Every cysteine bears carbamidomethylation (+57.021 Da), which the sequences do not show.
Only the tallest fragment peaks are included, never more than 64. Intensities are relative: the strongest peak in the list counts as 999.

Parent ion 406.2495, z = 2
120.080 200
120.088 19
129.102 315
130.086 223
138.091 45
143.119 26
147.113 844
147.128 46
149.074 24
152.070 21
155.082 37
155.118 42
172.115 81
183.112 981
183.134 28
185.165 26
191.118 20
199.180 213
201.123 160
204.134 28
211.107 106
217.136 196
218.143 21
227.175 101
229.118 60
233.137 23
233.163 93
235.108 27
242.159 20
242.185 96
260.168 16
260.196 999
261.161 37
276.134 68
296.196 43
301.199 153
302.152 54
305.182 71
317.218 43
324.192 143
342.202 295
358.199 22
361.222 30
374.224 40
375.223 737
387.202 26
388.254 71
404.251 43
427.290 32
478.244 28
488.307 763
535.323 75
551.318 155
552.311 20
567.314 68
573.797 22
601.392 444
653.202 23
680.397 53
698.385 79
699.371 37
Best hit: (pyro)-QVLDLLK, likely, 75%; alternatively (pyro)-QVLLDLK, unlikely, 15%
The peaks leave doubt about the order of one residue pair.
Marked peaks under the best match: 129.102 y1-H2O, 130.086 y1-NH3, 147.113 y1, 183.112 a2, 199.180 internal LL-CO, 201.123 internal LD-CO, 211.107 b2, 227.175 internal LL, 229.118 internal LD, 242.185 y2-H2O, 260.196 y2, 296.196 a3, 301.199 y5^2, 324.192 b3, 342.202 internal LDL, 488.307 y4, 601.392 y5

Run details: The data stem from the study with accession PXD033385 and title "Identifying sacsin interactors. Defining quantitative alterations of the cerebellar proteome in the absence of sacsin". The study covers Homo sapiens and Mus musculus. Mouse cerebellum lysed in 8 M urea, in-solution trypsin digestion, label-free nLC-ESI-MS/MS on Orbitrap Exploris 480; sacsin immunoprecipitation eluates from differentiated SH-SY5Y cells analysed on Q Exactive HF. Conditions of this sample: strain: C57BL/6; material: cerebellum; genotype: Sacs knockout; extract: whole tissue lysate (8 M urea); method: Orbitrap Exploris 480. Protein digestion was performed with trypsin. Precursors were fragmented using HCD.